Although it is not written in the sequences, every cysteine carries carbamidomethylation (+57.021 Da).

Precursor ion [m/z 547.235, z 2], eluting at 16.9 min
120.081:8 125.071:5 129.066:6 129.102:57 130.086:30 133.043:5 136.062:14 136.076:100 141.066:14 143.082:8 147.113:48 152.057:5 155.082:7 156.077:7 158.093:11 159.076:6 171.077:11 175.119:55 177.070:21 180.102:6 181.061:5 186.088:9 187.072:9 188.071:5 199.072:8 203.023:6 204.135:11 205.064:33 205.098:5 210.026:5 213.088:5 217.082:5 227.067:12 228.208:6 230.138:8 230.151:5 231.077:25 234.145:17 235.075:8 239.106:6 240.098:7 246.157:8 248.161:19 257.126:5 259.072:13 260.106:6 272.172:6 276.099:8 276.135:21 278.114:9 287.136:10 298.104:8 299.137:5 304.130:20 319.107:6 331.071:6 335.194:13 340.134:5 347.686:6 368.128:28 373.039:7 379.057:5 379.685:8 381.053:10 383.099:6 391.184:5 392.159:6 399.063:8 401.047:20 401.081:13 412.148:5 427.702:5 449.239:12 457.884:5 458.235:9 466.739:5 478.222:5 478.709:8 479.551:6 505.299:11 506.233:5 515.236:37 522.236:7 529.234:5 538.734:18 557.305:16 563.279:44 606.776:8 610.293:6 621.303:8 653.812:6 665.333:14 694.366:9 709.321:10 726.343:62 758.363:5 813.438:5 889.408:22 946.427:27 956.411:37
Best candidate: M(+15.99)GYYNNSTK (near certain)
Mods: oxidation on M1
Formula: C46H68N12O17S
Calculated monoisotopic mass: 1092.4546 Da
Bonds covered: 8 of 8
Protein: Tyrosine-protein kinase Lyn (LYN, P07948)
Residues: 263-271
Species: Homo sapiens
Cleavage: one end was not made by the enzyme
Order not fixed by the main ion series: none
Peak assignments: {"136.08": "immonium Y", "726.34": "y_6", "129.10": "y_1-H2O", "147.11": "y_1", "563.28": "y_5", "515.24": "precursor-CH4SO^2", "205.06": "b_2", "130.09": "y_1-NH3", "368.13": "b_3", "946.43": "y_8", "889.41": "y_7", "177.07": "a_2", "304.13": "b_3-CH4SO", "248.16": "y_2", "141.07": "b_2-CH4SO", "335.19": "y_3", "449.24": "y_4", "709.32": "y_6-NH3", "392.16": "internal-YNN", "340.13": "a_3", "230.15": "y_2-H2O"}

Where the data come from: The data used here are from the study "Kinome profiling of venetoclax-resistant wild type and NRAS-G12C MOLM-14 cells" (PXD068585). Origin (species): Homo sapiens. The proteins had been digested by trypsin. Measured on Q Exactive HF (HCD).